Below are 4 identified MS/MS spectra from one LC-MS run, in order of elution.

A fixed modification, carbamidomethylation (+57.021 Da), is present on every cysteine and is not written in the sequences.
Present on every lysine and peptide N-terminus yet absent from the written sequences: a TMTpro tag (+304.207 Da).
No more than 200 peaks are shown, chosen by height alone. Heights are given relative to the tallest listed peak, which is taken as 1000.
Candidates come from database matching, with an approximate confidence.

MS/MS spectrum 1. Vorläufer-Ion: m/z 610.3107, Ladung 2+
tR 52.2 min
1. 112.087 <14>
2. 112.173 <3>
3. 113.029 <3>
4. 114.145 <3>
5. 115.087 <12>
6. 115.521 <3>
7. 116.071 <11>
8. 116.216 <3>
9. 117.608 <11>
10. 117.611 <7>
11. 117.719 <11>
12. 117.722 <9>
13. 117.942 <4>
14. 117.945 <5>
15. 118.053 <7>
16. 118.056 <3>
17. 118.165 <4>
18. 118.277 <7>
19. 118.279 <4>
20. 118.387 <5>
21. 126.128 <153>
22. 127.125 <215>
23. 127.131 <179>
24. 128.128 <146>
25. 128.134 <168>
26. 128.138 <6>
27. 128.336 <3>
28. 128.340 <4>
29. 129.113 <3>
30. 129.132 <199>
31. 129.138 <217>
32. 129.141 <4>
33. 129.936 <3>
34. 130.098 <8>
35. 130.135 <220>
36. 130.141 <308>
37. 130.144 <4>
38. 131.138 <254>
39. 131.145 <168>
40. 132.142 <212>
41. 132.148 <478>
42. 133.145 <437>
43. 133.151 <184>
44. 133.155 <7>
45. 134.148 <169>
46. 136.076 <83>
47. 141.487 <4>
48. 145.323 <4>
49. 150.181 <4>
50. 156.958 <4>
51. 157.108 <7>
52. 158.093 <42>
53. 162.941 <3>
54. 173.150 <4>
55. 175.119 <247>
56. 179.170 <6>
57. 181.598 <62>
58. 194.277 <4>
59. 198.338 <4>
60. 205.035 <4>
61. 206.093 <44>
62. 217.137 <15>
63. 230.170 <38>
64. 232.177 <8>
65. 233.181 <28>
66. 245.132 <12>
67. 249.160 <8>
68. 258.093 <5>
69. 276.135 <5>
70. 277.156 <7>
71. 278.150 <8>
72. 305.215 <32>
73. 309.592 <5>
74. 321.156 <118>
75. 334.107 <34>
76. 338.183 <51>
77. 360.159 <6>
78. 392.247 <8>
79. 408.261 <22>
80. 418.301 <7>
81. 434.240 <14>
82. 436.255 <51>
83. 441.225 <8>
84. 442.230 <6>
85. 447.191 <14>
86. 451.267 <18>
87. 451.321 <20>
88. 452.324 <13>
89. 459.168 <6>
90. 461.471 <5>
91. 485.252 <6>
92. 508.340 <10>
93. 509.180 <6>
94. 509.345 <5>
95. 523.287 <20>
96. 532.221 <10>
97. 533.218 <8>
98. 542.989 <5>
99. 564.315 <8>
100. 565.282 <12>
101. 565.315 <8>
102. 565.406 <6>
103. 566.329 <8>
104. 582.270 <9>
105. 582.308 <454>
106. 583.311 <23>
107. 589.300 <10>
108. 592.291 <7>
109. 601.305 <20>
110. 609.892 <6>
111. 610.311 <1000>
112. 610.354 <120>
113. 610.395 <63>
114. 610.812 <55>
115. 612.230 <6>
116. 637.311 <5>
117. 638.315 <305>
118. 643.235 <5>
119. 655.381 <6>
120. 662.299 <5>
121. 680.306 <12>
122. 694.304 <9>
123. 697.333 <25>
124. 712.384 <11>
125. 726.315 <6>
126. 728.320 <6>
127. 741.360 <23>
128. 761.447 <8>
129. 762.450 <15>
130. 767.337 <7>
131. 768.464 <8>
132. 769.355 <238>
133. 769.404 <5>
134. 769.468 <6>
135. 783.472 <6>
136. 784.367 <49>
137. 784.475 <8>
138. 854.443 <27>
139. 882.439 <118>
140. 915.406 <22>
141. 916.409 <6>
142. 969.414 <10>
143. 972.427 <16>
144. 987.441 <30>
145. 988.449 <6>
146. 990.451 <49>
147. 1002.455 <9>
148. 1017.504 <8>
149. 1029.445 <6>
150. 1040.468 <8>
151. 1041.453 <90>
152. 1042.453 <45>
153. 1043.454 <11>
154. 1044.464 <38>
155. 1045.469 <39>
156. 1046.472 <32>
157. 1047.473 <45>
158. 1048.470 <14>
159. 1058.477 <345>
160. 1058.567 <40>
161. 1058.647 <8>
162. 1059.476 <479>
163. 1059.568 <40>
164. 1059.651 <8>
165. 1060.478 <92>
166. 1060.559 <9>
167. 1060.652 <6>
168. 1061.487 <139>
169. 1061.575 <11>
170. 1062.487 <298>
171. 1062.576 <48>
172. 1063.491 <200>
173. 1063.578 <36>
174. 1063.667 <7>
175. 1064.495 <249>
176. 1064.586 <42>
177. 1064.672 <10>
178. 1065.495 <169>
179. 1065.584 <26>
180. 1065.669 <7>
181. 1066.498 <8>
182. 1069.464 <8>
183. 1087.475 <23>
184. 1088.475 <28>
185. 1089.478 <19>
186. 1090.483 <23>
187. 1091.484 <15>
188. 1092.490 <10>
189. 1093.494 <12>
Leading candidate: MSDMIYR
Certainty: firm
PTMs: only the fixed ones | Monoisotopic mass: 1218.6062 Da | Mass error: +0.6 ppm | Intensity explained: 65% | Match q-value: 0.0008 | Order not fixed by the main ion series: none
Fragment annotation: R-NH3 immonium = 112.087, reporter = 126.128, reporter = 127.125, reporter = 127.131, reporter = 128.128, reporter = 128.134, reporter = 128.138, R immonium = 129.113, reporter = 129.132, reporter = 129.138, reporter = 129.141, reporter = 130.135, reporter = 130.141, reporter = 130.144, reporter = 131.138, reporter = 131.145, reporter = 132.142, reporter = 132.148, reporter = 133.145, reporter = 133.151, reporter = 133.155, reporter = 134.148, Y immonium = 136.076, y1-H2O = 157.108, y1-NH3 = 158.093, y1 = 175.119, int. MI-CO = 217.137, int. MI = 245.132, int. IY-CO = 249.160, int. IY = 277.156, cleaved tag = 305.215, y2-NH3 = 321.156, int. SDM = 334.107, y2 = 338.183, int. DMI = 360.159, a1 = 408.261, y3-NH3 = 434.240, b1 = 436.255, int. SDMI = 447.191, y3 = 451.267, b2 = 523.287, y4-NH3 = 565.282, y4 = 582.308, y4 isotope = 583.311, precursor-H2O^2+ = 601.305, precursor^2+ = 610.311, precursor^2+ isotope = 610.812, b3 = 638.315, y5-NH3 = 680.306, y5 = 697.333, a4 = 741.360, y6-NH3 = 767.337, b4 = 769.355, y6 = 784.367, a5 = 854.443, b5 = 882.439

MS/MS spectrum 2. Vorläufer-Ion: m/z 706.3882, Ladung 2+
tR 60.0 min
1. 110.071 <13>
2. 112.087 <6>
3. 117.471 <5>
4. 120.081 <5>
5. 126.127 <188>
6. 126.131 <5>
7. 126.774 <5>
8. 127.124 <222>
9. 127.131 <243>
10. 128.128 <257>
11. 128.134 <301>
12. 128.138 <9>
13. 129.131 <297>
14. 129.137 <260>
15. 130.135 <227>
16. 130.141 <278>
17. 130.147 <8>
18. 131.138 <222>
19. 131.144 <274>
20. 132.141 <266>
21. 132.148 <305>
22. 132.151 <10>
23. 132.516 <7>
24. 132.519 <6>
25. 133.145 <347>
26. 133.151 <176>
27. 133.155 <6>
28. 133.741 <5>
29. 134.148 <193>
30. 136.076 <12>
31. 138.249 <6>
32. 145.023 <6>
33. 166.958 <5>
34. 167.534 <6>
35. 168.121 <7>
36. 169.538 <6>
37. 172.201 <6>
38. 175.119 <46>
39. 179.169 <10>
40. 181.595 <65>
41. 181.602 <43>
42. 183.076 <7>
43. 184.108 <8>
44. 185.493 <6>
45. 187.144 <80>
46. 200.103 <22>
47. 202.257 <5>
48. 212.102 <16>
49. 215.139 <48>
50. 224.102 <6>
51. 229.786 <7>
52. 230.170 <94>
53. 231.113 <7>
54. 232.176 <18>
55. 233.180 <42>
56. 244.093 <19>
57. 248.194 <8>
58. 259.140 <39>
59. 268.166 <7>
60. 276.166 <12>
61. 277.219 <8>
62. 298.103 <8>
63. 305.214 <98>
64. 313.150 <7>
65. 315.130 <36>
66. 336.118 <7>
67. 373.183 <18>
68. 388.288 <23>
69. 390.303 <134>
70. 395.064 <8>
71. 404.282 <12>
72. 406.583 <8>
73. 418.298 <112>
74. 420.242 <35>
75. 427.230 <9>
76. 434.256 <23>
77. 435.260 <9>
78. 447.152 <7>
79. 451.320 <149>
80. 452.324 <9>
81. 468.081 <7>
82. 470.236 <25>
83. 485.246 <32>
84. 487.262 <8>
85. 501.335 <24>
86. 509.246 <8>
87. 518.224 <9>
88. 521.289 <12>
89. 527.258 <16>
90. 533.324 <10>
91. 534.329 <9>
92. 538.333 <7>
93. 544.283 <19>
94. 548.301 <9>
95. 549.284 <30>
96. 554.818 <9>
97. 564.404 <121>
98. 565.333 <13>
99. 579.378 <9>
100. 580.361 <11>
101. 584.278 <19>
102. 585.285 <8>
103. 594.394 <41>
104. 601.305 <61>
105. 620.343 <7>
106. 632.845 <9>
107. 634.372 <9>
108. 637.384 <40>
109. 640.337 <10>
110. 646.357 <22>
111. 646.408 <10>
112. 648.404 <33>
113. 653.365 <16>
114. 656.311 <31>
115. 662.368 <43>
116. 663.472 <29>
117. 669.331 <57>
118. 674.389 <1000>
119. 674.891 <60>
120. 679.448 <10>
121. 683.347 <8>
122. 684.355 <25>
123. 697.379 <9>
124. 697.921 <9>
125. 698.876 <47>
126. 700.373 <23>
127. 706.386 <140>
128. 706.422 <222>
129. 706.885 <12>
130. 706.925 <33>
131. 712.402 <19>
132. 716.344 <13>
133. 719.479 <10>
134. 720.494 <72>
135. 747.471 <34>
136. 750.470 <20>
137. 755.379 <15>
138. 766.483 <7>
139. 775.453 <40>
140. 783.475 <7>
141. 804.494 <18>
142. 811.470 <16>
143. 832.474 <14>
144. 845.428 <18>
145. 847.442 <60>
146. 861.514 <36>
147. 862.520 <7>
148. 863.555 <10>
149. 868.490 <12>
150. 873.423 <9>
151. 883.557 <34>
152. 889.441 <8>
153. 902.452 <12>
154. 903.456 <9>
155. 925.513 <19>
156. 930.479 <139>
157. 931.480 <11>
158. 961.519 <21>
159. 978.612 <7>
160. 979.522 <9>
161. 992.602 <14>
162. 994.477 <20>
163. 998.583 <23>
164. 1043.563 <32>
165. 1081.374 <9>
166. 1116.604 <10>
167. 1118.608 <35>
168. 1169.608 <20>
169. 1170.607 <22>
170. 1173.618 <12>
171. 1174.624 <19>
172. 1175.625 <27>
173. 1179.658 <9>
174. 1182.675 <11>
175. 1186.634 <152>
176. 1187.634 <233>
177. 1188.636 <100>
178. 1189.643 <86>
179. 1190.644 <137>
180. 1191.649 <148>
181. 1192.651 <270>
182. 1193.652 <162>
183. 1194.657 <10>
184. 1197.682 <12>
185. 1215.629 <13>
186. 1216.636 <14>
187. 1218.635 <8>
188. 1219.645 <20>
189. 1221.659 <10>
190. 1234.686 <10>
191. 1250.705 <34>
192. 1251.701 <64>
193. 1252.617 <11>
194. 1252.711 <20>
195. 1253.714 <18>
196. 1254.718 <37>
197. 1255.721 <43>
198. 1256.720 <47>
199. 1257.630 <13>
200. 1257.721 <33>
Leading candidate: IM(+15.99)FVGGPNTR
Certainty: good
PTMs: oxidation on M2 | Monoisotopic mass: 1410.7614 Da | Mass error: +0.3 ppm | Intensity explained: 61% | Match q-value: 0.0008 | Order not fixed by the main ion series: P7-N8
Fragment annotation: R-NH3 immonium = 112.087, F immonium = 120.081, reporter = 126.127, reporter = 126.131, reporter = 127.124, reporter = 127.131, reporter = 128.128, reporter = 128.134, reporter = 128.138, reporter = 129.131, reporter = 129.137, reporter = 130.135, reporter = 130.141, reporter = 130.147, reporter = 131.138, reporter = 131.144, reporter = 132.141, reporter = 132.148, reporter = 132.151, reporter = 133.145, reporter = 133.151, reporter = 133.155, reporter = 134.148, y1 = 175.119, y2-NH3 = 259.140, y2 = 276.166, cleaved tag = 305.214, y3-NH3 = 373.183, a1 = 390.303, b1 = 418.298, y4-NH3 = 470.236, y4 = 487.262, b2-CH4SO = 501.335, y5-NH3 = 527.258, y5 = 544.283, b2 = 565.333, y6-NH3 = 584.278, y6-NH3 isotope = 585.285, y6 = 601.305, b3-CH4SO = 648.404, precursor-CH4SO^2+ = 674.389, precursor-CH4SO^2+ isotope = 674.891, y7-NH3 = 683.347, precursor-H2O^2+ = 697.379, y7 = 700.373, precursor^2+ = 706.386, precursor^2+ isotope = 706.885, b3 = 712.402, b4-CH4SO = 747.471, a4 = 783.475, b5-CH4SO = 804.494, b4 = 811.470, y8 = 847.442, b6-CH4SO = 861.514, b6-CH4SO isotope = 862.520, b5 = 868.490, b6 = 925.513, y9-CH4SO = 930.479, y9-CH4SO isotope = 931.480, y9 = 994.477, b8-H2O = 1118.608, b9-H2O = 1219.645

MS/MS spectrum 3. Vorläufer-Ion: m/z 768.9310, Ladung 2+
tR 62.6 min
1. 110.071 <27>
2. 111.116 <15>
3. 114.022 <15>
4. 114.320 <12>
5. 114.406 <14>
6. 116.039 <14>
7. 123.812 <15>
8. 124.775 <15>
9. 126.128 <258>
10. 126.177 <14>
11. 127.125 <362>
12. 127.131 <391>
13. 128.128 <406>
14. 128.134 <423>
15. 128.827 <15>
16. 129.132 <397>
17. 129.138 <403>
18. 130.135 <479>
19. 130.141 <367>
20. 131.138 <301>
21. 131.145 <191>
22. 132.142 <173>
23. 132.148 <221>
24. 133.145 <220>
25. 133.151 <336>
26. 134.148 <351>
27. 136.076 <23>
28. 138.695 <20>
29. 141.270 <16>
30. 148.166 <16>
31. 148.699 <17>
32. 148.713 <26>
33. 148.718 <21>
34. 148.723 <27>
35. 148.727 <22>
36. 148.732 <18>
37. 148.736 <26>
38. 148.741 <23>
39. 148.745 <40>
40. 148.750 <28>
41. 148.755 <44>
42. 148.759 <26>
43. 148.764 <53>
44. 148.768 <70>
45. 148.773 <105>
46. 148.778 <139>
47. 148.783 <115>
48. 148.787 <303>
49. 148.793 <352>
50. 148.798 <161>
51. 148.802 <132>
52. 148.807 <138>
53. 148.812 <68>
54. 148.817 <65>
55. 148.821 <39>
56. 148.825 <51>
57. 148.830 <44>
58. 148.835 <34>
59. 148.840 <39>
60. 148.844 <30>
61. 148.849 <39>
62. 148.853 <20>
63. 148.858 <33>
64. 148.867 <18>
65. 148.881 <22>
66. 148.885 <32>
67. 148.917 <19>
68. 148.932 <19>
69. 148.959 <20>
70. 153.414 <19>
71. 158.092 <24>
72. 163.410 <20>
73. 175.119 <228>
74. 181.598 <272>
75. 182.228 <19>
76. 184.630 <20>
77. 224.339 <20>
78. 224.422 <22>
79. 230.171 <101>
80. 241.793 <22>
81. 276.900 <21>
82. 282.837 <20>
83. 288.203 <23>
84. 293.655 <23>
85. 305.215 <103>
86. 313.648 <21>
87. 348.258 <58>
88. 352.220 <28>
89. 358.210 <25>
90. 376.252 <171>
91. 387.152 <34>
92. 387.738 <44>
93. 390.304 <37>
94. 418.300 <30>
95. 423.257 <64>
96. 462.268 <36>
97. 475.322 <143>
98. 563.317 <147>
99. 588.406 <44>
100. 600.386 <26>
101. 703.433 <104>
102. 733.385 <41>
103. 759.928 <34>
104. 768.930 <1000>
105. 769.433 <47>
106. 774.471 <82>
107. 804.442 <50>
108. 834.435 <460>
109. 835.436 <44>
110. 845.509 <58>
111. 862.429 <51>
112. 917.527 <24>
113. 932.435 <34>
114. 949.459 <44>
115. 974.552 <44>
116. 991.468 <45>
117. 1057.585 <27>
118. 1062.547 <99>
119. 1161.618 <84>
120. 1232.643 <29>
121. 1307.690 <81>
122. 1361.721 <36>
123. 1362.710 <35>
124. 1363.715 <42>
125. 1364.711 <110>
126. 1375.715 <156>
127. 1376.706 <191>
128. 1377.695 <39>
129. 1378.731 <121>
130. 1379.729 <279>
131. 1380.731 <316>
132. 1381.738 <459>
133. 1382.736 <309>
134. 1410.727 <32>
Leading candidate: AVIDAAETSSLR
Certainty: firm
PTMs: only the fixed ones | Monoisotopic mass: 1535.8480 Da | Mass error: -0.3 ppm | Intensity explained: 59% | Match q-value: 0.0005 | Order not fixed by the main ion series: none
Fragment annotation: reporter = 126.128, reporter = 127.125, reporter = 127.131, reporter = 128.128, reporter = 128.134, reporter = 129.132, reporter = 129.138, reporter = 130.135, reporter = 130.141, reporter = 131.138, reporter = 131.145, reporter = 132.142, reporter = 132.148, reporter = 133.145, reporter = 133.151, reporter = 134.148, y1-NH3 = 158.092, y1 = 175.119, y2 = 288.203, cleaved tag = 305.215, a1 = 348.258, y3-NH3 = 358.210, b1 = 376.252, int. DAAE = 387.152, y4 = 462.268, b2 = 475.322, y5 = 563.317, b3 = 588.406, b4 = 703.433, precursor-H2O^2+ = 759.928, precursor^2+ = 768.930, precursor^2+ isotope = 769.433, b5 = 774.471, y8 = 834.435, y8 isotope = 835.436, b6 = 845.509, y9-NH3 = 932.435, y9 = 949.459, b7 = 974.552, b8-H2O = 1057.585, y10 = 1062.547, y11 = 1161.618

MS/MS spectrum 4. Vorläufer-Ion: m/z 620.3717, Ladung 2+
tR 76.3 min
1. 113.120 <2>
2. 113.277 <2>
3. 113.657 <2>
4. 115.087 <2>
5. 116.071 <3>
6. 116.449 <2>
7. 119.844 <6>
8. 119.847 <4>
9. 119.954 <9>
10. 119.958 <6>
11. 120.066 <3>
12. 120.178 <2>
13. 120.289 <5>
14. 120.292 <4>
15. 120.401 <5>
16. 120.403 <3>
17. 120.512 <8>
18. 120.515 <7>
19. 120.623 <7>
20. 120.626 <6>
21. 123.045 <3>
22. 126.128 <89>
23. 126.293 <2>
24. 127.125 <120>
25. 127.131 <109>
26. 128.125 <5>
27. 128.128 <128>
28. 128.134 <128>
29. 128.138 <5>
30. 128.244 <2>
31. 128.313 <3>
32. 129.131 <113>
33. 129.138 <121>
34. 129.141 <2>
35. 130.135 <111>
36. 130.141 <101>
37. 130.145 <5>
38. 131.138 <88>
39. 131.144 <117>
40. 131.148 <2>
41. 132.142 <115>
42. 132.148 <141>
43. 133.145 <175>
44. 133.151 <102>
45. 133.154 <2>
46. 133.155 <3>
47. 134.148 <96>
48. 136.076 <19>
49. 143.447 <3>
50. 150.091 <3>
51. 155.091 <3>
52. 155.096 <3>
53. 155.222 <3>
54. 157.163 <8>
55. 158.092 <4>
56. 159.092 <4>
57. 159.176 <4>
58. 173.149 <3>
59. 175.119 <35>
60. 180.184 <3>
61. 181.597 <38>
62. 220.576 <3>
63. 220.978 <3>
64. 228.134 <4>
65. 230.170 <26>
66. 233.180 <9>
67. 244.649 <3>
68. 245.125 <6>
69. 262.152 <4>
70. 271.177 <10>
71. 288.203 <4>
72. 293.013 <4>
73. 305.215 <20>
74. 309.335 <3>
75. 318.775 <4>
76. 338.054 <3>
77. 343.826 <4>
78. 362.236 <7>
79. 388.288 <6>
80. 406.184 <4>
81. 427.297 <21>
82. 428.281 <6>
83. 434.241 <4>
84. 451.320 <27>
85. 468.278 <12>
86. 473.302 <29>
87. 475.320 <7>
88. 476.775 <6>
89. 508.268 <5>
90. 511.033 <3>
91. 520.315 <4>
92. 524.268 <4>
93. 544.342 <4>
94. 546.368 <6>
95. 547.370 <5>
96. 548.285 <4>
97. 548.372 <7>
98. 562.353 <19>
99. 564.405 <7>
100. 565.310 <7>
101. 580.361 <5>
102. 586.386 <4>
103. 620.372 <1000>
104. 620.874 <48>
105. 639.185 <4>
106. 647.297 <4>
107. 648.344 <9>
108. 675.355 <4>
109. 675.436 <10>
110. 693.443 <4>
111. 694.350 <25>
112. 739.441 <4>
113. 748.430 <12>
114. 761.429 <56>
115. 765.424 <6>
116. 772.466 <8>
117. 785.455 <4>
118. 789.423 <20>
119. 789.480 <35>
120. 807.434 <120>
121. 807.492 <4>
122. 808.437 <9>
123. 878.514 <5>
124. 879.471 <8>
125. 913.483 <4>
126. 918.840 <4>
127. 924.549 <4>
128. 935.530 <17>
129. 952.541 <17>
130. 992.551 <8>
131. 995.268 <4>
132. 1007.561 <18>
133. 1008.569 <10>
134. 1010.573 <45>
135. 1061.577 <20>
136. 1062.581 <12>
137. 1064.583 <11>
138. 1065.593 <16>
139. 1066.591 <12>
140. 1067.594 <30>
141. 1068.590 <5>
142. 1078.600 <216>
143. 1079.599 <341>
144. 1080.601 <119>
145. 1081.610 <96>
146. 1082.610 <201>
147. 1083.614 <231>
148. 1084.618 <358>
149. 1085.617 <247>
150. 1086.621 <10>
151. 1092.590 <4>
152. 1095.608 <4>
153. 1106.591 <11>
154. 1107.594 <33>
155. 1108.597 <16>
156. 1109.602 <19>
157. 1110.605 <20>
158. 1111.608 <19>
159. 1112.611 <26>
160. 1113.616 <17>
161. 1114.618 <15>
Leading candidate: GLSLNYIR
Certainty: good
PTMs: only the fixed ones | Monoisotopic mass: 1238.7308 Da | Mass error: -1.5 ppm | Intensity explained: 52% | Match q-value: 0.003 | Order not fixed by the main ion series: none
Fragment annotation: reporter = 126.128, reporter = 127.125, reporter = 127.131, reporter = 128.125, reporter = 128.128, reporter = 128.134, reporter = 128.138, reporter = 129.131, reporter = 129.138, reporter = 129.141, reporter = 130.135, reporter = 130.141, reporter = 130.145, reporter = 131.138, reporter = 131.144, reporter = 131.148, reporter = 132.142, reporter = 132.148, reporter = 133.145, reporter = 133.151, reporter = 133.154, reporter = 133.155, reporter = 134.148, Y immonium = 136.076, y1-NH3 = 158.092, y1 = 175.119, y2-NH3 = 271.177, y2 = 288.203, cleaved tag = 305.215, b1 = 362.236, y3-NH3 = 434.241, b2 = 475.320, b3-H2O = 544.342, y4-NH3 = 548.285, b3 = 562.353, y4 = 565.310, precursor^2+ = 620.372, precursor^2+ isotope = 620.874, b4 = 675.436, y6 = 765.424, b5 = 789.480, y7 = 878.514, a6 = 924.549, b6 = 952.541

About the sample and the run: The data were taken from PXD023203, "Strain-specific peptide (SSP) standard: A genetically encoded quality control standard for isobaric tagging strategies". The sample derives from Mus musculus. The sample: material: liver; mixed channels: liver from 8 mouse strains (129S1/SvImJ, A/J, C57BL/6J, CAST/EiJ, NOD/ShiLtJ, NZO/HlLtJ, PWK/PhJ, WSB/EiJ). Proteolytic enzyme: trypsin. Precursors were fragmented using HCD; instrument: Orbitrap Eclipse.